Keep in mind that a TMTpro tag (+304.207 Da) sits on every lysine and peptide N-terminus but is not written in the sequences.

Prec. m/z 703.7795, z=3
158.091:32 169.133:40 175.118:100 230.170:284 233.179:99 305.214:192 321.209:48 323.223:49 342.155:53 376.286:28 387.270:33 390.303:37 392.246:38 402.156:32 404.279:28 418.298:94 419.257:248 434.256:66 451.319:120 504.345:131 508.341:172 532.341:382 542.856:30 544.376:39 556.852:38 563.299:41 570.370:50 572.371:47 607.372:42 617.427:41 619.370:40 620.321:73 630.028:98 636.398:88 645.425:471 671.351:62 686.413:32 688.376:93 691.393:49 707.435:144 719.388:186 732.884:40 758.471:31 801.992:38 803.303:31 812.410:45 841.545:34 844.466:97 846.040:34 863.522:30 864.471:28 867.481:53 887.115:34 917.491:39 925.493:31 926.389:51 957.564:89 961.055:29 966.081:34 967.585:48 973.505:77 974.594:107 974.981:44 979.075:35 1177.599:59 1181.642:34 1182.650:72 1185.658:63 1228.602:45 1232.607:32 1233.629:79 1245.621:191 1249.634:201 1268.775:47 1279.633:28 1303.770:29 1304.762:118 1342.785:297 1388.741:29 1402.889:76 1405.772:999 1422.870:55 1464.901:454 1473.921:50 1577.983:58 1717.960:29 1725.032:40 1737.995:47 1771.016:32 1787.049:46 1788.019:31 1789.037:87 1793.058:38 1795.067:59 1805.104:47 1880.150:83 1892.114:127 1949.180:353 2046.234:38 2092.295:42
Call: NILPVEKAQGK 0.99
Calculated mass: 2108.3139 Da
Mass error: +1.3 ppm
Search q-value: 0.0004
Observed mass: 2108.317 Da
Order taken from the database: P4-V5
Marked peaks: {"305.214": "cleaved tag", "419.257": "b1", "451.319": "y1", "504.345": "a2", "508.341": "y2", "532.341": "b2", "570.370": "y5^2+", "617.427": "a3", "619.370": "y3-NH3", "636.398": "y3", "645.425": "b3", "707.435": "y4", "758.471": "int. PVEK", "841.545": "b5", "846.040": "y10^2+", "957.564": "int. PVEKAQ", "1268.775": "y6", "1402.889": "b7", "1464.901": "y8", "1473.921": "b8", "1577.983": "y9"}

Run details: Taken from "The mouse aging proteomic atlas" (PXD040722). Taxonomy: Mus musculus. Experimental condition: strain: C57BL/6J; genotype: wild type; mixed in run: ages 6, 15, 24 and 30 months. Cleavage enzyme: trypsin. Instrument for these spectra: Orbitrap Fusion Lumos.